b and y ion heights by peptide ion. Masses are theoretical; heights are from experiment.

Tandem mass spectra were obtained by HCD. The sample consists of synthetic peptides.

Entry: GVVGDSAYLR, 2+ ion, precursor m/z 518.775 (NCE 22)
157.097 (319) "b2"
175.119 (31) "y1"
256.166 (218) "b3"
288.203 (24) "y2"
313.187 (51) "b4"
362.685 (4) "y6²⁺"
391.196 (1) "y7²⁺"
428.214 (28) "b5"
440.730 (947) "y8²⁺"
451.266 (80) "y3"
490.264 (15) "y9²⁺"
515.246 (18) "b6"
522.303 (75) "y4"
586.283 (14) "b7"
609.336 (166) "y5"
724.362 (215) "y6"
749.346 (7) "b8"
781.384 (1000) "y7"
862.430 (17) "b9"
880.452 (510) "y8"

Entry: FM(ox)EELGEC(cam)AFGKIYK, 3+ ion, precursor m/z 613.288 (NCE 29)
147.113 (203) "y1"
295.111 (297) "b2"
304.692 (16) "y5²⁺"
310.176 (214) "y2"
378.226 (103) "y6²⁺"
413.745 (57) "y7²⁺"
423.260 (97) "y3"
424.154 (125) "b3"
493.760 (188) "y8²⁺"
551.355 (24) "y4"
553.196 (149) "b4"
586.792 (290) "y10²⁺"
608.377 (261) "y5"
643.334 (273) "y11²⁺"
666.280 (91) "b5"
707.855 (322) "y12²⁺"
723.302 (93) "b6"
755.445 (358) "y6"
772.377 (1000) "y13²⁺"
826.482 (291) "y7"
845.894 (367) "y14²⁺"
846.376 (254) "b14²⁺"
852.344 (110) "b7"
986.513 (197) "y8"
1115.555 (29) "y9"
1172.577 (117) "y10"
1285.661 (57) "y11"

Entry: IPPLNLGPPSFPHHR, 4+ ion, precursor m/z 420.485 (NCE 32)
175.119 (541) "y1"
211.144 (487) "b2"
273.648 (383) "y4²⁺"
308.197 (581) "b3"
439.225 (637) "y7²⁺"
449.237 (346) "y3"
487.751 (430) "y8²⁺"
535.324 (846) "b5"
546.290 (1000) "y4"
693.358 (417) "y5"
780.390 (445) "y6"
877.443 (574) "y7"

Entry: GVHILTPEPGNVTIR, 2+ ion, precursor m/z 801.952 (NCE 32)
175.119 (53) "y1"
294.156 (1000) "b3"
407.240 (482) "b4"
520.324 (173) "b5"
621.372 (156) "b6"
714.896 (28) "b14²⁺"
723.907 (71) "y13²⁺"
756.436 (313) "y7"
885.479 (25) "y8"
982.532 (1000) "y9"
1083.579 (564) "y10"
1196.663 (771) "y11"
1309.747 (280) "y12"

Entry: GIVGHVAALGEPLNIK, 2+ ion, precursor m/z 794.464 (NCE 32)
147.113 (337) "y1"
171.113 (156) "b2"
260.197 (244) "y2"
270.181 (74) "b3"
327.203 (50) "b4"
374.240 (364) "y3"
464.262 (710) "b5"
487.324 (32) "y4"
502.780 (52) "b11²⁺"
551.306 (86) "b12²⁺"
563.330 (679) "b6"
584.377 (1000) "y5"
631.367 (202) "y12²⁺"
634.367 (345) "b7"
659.878 (144) "y13²⁺"
664.870 (37) "b14²⁺"
705.404 (382) "b8"
709.412 (155) "y14²⁺"
713.419 (55) "y6"
721.412 (42) "b15²⁺"
770.441 (429) "y7"
818.488 (357) "b9"
875.510 (118) "b10"
883.525 (276) "y8"
954.562 (313) "y9"
1004.552 (755) "b11"
1025.599 (916) "y10"
1124.667 (466) "y11"
1214.689 (105) "b13"
1261.726 (81) "y12"
1318.748 (131) "y13"
1328.732 (125) "b14"
1417.816 (27) "y14"

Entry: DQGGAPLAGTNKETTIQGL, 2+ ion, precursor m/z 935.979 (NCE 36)
132.102 (380) "y1"
189.123 (146) "y2"
244.093 (1000) "b2"
301.114 (438) "b3"
317.182 (375) "y3"
358.136 (630) "b4"
429.173 (535) "b5"
639.310 (88) "b7"
710.347 (146) "b8"
721.896 (94) "y14²⁺"
767.368 (130) "b9"
889.499 (107) "y8"
1161.611 (205) "y11"
1232.648 (130) "y12"
1442.785 (270) "y14"